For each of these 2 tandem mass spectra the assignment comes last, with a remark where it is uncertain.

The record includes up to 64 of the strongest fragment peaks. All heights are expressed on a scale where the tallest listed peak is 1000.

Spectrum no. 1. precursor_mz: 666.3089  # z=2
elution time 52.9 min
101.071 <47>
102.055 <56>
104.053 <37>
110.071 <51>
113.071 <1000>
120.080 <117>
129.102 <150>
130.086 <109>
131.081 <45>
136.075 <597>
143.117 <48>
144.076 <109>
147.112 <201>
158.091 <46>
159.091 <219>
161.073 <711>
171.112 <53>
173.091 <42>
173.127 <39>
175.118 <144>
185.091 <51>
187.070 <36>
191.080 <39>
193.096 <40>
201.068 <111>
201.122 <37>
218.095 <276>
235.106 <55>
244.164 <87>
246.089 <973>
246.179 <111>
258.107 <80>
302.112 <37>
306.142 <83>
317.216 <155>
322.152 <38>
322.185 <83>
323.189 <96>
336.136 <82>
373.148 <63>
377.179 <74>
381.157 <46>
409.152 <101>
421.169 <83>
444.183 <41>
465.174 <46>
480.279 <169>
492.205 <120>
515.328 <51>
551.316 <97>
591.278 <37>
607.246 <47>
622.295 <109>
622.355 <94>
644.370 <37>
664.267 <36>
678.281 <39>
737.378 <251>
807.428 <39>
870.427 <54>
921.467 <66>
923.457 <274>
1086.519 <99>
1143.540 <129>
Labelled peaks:
147.112	y1
246.179	y2
317.216	y3
480.279	y4
551.316	y5
622.355	y6
737.378	y7
923.457	y8
1086.519	y9
1143.540	y10
246.089	b2
409.152	b3
129.102	y1-H2O
130.086	y1-NH3
161.073	a1
218.095	a2
381.157	a3
143.117	internal-AV-CO
171.112	internal-AV
187.070	internal-DA
235.106	internal-AY
258.107	internal-DAA
302.112	internal-WD
306.142	internal-AAY
373.148	internal-WDA
377.179	internal-AAYA
421.169	internal-DAAY
444.183	internal-WDAA
465.174	internal-YWD
104.053	M immonium
136.075	Y immonium
159.091	W immonium
Interpretation: (+57.02)-MGYWDAAYAVK [0.75]; or M(+57.02)GYWDAAYAVK [0.10]
The fragments leave the site open.

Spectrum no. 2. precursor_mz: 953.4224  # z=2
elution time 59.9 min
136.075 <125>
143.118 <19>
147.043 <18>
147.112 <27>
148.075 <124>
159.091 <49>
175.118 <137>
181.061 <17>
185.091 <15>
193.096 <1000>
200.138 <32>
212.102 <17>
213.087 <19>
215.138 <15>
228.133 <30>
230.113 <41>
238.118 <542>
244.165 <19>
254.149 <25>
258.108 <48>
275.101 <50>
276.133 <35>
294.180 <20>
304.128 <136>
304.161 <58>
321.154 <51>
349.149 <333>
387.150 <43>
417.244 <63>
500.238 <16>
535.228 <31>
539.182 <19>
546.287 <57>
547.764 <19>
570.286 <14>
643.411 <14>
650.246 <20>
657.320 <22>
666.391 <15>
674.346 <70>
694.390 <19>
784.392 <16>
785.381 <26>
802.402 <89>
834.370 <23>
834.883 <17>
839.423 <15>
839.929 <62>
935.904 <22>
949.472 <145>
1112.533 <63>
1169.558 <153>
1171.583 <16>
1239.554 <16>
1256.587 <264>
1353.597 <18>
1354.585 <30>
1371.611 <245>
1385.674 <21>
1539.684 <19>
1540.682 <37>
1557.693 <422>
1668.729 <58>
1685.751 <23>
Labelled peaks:
175.118	y1
304.161	y2
417.244	y3
546.287	y4
674.346	y5
802.402	y6
949.472	y7
1112.533	y8
1169.558	y9
1256.587	y10
1371.611	y11
1557.693	y12
1685.751	y13
349.149	b2
535.228	b3
657.320	y5-NH3
784.392	y6-H2O
785.381	y6-NH3
547.764	y8-H2O++
1239.554	y10-NH3
1353.597	y11-H2O
1354.585	y11-NH3
1539.684	y12-H2O
1668.729	y13-NH3
834.370	y13-H2O++
193.096	a1
321.154	a2
230.113	internal-QE-CO
258.108	internal-QE
276.133	internal-FQ
136.075	Y immonium
159.091	W immonium
Interpretation: (+57.02)-YQWDSGYFQQEIER [0.80]

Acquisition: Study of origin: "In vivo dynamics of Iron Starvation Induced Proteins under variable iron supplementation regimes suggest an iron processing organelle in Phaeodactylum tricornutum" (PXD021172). This sample is of Phaeodactylum tricornutum origin. The sample: material: cells. The proteins had been digested by trypsin. Measured on Q Exactive Plus.